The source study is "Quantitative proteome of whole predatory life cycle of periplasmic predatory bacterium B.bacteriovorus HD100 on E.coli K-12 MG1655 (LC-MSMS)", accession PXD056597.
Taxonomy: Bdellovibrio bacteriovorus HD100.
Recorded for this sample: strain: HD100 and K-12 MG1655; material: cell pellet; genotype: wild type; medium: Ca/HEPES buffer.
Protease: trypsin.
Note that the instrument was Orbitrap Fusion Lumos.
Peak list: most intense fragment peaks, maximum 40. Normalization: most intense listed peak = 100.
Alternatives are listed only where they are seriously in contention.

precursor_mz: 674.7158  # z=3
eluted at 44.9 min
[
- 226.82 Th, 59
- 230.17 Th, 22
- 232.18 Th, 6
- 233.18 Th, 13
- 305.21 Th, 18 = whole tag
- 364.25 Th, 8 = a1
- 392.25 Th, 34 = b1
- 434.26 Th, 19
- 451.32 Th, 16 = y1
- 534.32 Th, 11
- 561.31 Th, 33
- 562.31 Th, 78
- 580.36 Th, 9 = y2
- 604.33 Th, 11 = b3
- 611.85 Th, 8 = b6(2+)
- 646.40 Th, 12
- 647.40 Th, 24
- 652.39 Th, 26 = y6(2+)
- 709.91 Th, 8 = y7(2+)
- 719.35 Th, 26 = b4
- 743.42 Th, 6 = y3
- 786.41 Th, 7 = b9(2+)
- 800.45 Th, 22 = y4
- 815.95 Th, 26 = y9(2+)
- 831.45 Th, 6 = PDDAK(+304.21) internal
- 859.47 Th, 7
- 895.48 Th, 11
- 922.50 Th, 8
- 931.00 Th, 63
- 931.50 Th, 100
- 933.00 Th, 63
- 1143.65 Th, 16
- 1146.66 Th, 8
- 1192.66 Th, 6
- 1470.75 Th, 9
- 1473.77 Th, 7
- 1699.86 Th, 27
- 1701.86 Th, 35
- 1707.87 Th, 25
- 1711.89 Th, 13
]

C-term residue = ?
Lysine, i.e. K.

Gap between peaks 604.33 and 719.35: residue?
The two peaks differ by 115.02; this matches aspartate (D), residue mass 115.03.

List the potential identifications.
(+304.21)-SPDDAK(+304.21)GYEK(+304.21)
Reliability: 99%
Next best: none in contention

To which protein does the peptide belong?
Phytoene dehydrogenase (Bd1724, Q6MMB2), residues 117 to 126.

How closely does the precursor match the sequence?
Theory gives m/z 674.7156; the error is then +0.2 ppm.

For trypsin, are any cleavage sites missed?
1 skipped, after K6.